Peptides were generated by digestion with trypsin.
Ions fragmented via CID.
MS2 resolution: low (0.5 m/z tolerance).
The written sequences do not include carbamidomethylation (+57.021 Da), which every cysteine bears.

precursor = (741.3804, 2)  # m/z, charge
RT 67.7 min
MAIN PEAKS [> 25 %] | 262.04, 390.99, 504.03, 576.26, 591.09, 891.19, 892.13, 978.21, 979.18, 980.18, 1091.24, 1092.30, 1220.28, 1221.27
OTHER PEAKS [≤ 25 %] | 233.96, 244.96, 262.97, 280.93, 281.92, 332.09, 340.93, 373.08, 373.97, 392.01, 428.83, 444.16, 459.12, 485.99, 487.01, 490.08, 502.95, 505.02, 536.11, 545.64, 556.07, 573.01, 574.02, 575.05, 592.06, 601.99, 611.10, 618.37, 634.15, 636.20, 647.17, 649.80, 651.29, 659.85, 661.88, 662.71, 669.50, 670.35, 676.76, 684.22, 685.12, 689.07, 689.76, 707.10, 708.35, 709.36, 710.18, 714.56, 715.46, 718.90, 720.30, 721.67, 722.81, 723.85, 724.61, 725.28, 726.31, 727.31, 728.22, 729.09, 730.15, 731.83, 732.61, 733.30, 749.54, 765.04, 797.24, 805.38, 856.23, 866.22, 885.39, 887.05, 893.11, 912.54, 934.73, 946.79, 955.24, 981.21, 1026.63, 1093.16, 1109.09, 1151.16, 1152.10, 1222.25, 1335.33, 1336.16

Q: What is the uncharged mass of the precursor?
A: Mass (neutral) 1480.746 Da, computed as (m/z − 1.00728) × 2.

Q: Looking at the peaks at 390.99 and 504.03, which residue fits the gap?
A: That is a gap of 113.04, so it matches leucine or isoleucine (L/I) (residue mass 113.08).

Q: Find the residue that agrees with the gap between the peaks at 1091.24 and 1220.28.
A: A difference of 129.04 is observed; it matches glutamate (E), residue mass 129.04.

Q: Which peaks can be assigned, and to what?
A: {"y(3) +ILK": 373.08, "y(4) +Y": 536.11, "y(7) +PEE": 891.19, "y(8) +S": 978.21, "y(9) +L": 1091.24, "y(10) +E": 1220.28, "b(2) +NF": 262.04, "b(3) +E": 390.99, "b(4) +L": 504.03, "b(5) +S": 591.09, "b(11)": 1335.33, "y(5)-18": 647.17, "b(2)-17": 244.96, "b(4)-18": 485.99, "b(4)-17": 487.01, "b(5)-18": 573.01, "b(5)-17": 574.02, "a(2)": 233.96, "b(3) iso1": 392.01, "b(4) iso1": 505.02, "b(5)-17 iso1": 575.05, "b(5) iso1": 592.06, "y(7) iso1": 892.13, "y(8) iso1": 979.18, "y(10) iso1": 1221.27}

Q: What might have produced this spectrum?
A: {"NFELSPEEYILK": "99%"}

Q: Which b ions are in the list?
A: b2, b3, b4, b5 and b11.

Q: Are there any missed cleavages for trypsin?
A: There are none.

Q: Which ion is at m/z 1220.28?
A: m/z: 1220.28 | Ion: y(10) | Description: the last 10 residues (ELSPEEYILK), charge 1+

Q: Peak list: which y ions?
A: y3, y4, y7, y8, y9 and y10.